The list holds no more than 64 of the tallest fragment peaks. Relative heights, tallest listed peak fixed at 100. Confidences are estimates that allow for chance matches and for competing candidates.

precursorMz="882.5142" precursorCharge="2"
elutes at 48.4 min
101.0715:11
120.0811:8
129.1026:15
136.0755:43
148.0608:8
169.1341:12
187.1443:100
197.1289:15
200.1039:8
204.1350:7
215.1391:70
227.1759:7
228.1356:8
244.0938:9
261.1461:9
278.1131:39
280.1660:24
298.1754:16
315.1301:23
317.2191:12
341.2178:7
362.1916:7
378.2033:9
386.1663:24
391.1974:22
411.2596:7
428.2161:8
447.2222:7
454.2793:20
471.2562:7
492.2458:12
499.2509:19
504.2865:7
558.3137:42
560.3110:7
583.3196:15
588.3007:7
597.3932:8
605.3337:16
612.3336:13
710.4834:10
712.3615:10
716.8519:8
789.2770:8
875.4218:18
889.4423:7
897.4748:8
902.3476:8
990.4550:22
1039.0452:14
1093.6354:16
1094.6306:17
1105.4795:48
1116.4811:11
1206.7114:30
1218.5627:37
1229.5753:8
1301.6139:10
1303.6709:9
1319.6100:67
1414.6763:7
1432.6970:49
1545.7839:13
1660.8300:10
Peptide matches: {"IKILEIYYGIPVTLE": "99%"}
Molecular formula: C86H138N16O23 | Calculated mass: 1763.0121 Da | Precursor mass error: +1.0 ppm | Bonds covered: 7 of 14 | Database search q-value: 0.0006 | Source protein: Outer membrane efflux protein (Celly_1894, F0RCM0) | Residues the ladder does not order: I1-E5, Y7-G9, P11-V12
Matched peaks: [(148.0608, "y1"), (261.1461, "y2"), (362.1916, "y3"), (558.3137, "y5"), (597.3932, "b5"), (710.4834, "b6"), (1093.6354, "b9"), (1206.7114, "b10"), (136.0755, "Y immonium"), (1094.6306, "b9+i")]
Apparently also in the isolation window: TLYNLLAAQDILTLDDYEEHLGK/3 at m/z 883.46, with y2 204.1350, b2 215.1391, y3 317.2191, b3 378.2033, y4 454.2793, b4 492.2458, y5 583.3196, b5 605.3337, y6 712.3615, y7 875.4218, y8 990.4550, y9 1105.4795, y10 1218.5627, y11 1319.6100, y12 1432.6970, y13 1545.7839

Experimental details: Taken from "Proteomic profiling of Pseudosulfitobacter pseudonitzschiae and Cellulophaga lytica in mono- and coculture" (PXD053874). Species in the dataset: Cellulophaga lytica and Pseudosulfitobacter pseudonitzschiae. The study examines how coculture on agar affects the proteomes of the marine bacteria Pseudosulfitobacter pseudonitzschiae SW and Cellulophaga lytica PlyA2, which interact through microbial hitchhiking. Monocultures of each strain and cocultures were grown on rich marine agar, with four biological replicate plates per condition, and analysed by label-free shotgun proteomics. Conditions of this sample: material: cells from agar colonies; medium: RMAR agar (1.2% agar). Digestion enzyme: trypsin. Acquired on Orbitrap Exploris 480 with HCD.